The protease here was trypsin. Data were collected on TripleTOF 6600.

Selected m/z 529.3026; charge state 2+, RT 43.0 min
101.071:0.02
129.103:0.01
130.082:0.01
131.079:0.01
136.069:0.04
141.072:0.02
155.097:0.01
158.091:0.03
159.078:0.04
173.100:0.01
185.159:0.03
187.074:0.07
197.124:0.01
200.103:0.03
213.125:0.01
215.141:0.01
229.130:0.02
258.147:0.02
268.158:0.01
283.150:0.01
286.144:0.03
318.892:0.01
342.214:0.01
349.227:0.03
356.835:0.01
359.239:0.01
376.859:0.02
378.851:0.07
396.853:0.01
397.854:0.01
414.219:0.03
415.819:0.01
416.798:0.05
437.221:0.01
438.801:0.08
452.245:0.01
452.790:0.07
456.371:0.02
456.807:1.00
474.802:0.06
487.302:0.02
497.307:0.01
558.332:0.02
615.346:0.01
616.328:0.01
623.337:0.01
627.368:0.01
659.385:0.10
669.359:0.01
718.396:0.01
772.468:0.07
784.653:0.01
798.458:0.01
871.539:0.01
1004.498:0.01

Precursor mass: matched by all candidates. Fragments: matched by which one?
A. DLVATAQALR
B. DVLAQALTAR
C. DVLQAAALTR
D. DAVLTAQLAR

Pick D, DAVLTAQLAR. Matched b and y ions per candidate: 4 for A, 1 for B, 1 for C and 8 for D.

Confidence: 0.99
Peaks accounted for:
359.239,y3+ +LAR
487.302,y4+ +Q
558.332,y5+ +A
659.385,y6+ +T
772.468,y7+ +L
871.539,y8+ +V
187.074,b2+ +DA
286.144,b3+ +V
158.091,y1-NH3+
229.130,y2-NH3+
342.214,y3-NH3+
159.078,a2+
258.147,a3+
101.071,imm(Q)